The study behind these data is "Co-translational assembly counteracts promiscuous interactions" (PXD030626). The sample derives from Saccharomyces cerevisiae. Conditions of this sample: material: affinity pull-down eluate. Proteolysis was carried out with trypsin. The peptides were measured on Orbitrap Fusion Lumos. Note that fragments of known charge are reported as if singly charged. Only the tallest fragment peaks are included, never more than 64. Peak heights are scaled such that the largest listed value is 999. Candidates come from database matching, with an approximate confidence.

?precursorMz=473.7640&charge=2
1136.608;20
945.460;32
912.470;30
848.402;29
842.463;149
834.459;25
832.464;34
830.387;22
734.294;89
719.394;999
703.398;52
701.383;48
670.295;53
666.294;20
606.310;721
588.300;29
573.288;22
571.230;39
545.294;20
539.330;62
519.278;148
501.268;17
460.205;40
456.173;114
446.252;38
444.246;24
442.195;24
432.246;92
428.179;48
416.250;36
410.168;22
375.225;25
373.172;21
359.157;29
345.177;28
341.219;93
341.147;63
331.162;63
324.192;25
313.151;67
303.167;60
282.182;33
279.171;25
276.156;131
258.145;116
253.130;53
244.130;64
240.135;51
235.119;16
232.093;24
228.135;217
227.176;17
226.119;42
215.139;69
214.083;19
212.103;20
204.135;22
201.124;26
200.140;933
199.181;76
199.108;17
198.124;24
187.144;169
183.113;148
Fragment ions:
y2+ +EK: 276.156
y3+ +V: 375.225
y4+ +G: 432.246
y5+ +S: 519.278
y6+ +S: 606.310
y7+ +I: 719.394
b2+ +NL: 228.135
b3+ +I: 341.219
y2-H2O+: 258.145
y5-H2O+: 501.268
y6-H2O+: 588.300
y7-H2O+: 701.383
b3-NH3+: 324.192
a2+: 200.140
internal IS-H2O: 183.113
internal LI-CO: 199.181
internal IS: 201.124
internal SSG-H2O: 214.083
internal SGV-H2O: 226.119
internal LI: 227.176
internal SSG: 232.093
internal SGV: 244.130
internal SSGV: 331.162
internal ISSG: 345.177
internal SGVE: 373.172
Top candidate: NLISSGVEK, 99%
Theoretical neutral mass: 945.5131 Da | Error: +0.4 ppm | Backbone bonds with an ion: 6 of 8 | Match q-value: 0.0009 | Organism: Saccharomyces cerevisiae